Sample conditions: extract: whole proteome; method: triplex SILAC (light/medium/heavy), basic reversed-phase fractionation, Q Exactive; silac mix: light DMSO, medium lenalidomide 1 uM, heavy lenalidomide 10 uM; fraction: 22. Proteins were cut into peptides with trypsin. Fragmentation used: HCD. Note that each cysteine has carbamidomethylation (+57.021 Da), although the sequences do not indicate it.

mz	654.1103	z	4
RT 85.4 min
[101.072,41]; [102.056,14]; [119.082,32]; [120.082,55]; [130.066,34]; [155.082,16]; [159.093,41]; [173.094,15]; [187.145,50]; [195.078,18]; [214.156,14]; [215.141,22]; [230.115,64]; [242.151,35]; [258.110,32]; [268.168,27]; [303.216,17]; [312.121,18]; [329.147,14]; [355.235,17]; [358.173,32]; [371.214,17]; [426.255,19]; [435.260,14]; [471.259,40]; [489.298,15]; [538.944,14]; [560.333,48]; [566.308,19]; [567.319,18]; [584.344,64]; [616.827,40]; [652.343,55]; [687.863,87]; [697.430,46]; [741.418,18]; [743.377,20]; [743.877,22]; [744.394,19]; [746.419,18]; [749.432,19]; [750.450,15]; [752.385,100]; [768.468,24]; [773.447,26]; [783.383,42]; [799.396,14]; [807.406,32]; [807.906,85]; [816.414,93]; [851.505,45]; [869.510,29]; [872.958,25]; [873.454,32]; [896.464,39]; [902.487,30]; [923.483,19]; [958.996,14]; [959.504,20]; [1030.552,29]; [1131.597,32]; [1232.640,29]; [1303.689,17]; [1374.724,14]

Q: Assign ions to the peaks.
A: {"imm(Q)": 101.07, "imm(E)": 102.06, "int. AT-H2O": 155.08, "imm(W)": 159.09, "int. AT": 173.09, "int. TL-CO": 187.15, "int. QL-CO": 214.16, "int. TL": 215.14, "b2": 230.12, "int. QL": 242.15, "int. QE": 258.11, "y2": 303.22, "int. QEA": 329.15, "int. QLL": 355.24, "b3": 358.17, "b4": 471.26, "y3": 489.30, "y4": 560.33, "y9++": 566.31, "b5-NH3": 567.32, "b5": 584.34, "y10++": 616.83, "y11++": 652.34, "y12++": 687.86, "b6": 697.43, "y13-H2O++": 743.38, "y13-NH3++": 743.88, "b7-H2O": 750.45, "y13++": 752.39, "b7": 768.47, "y6": 773.45, "y14-H2O++": 807.41, "y14-NH3++": 807.91, "y14++": 816.41, "b8-H2O": 851.51, "b8": 869.51, "y15++": 872.96, "y15++ isotope": 873.45, "y7": 902.49, "y16++": 923.48, "y17++": 959.00, "y17++ isotope": 959.50, "y8": 1030.55, "y9": 1131.60, "y10": 1232.64, "y11": 1303.69, "y12": 1374.72}

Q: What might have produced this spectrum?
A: TQQLLLATLQEAATTQENVAWRK
Probability correct: 0.99